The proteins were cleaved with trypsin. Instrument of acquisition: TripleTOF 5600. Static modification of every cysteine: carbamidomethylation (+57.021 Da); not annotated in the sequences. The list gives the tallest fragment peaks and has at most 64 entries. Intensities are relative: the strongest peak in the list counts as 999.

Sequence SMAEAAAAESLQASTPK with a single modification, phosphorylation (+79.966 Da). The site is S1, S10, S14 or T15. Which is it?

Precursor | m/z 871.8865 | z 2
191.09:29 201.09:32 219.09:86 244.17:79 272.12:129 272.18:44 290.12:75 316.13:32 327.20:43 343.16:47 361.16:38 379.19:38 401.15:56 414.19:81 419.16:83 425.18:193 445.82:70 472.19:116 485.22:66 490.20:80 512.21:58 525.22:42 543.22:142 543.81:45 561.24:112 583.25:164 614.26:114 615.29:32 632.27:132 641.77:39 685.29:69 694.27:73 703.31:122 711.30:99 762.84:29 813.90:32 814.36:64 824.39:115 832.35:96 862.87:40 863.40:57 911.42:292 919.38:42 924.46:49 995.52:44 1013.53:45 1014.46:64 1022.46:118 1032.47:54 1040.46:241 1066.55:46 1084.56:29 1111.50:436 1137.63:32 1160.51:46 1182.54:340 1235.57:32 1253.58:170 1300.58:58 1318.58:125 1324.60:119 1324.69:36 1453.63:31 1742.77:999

y3 at 425.18 and b14 at 1318.58 can be explained by T15 but not by S14. Fits T15, not S10: y3 at 425.18, y5 at 583.25 and b14 at 1318.58. Ion evidence (y8 at 911.42, y10 at 1111.50 and y11 at 1182.54) fits T15, not S1. The site turns out to be T15: SMAEAAAAESLQAST[+79.9663]PK.

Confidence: near certain, 98%
Identified fragments: {"a2": 191.09, "int. AE": 201.09, "b3": 290.12, "y3-H3PO4": 327.20, "int. AEAA": 343.16, "b4-H2O": 401.15, "b4": 419.16, "y3": 425.18, "b5-H2O": 472.19, "b5": 490.20, "y4": 512.21, "b6-H2O": 543.22, "b6": 561.24, "y5": 583.25, "b7-H2O": 614.26, "b7": 632.27, "b8-H2O": 685.29, "y6-NH3": 694.27, "b8": 703.31, "y6": 711.30, "y15++": 762.84, "y7": 824.39, "b9": 832.35, "p-H2O++": 862.87, "y8": 911.42, "b10": 919.38, "y10-H3PO4": 1013.53, "b11-H2O": 1014.46, "y9-H2O": 1022.46, "b11": 1032.47, "y9": 1040.46, "y11-H3PO4": 1084.56, "y10": 1111.50, "b12": 1160.51, "y11": 1182.54, "y12-H2O": 1235.57, "y12": 1253.58, "b14-H2O": 1300.58, "b14": 1318.58, "y13": 1324.60, "y14": 1453.63, "p": 1742.77}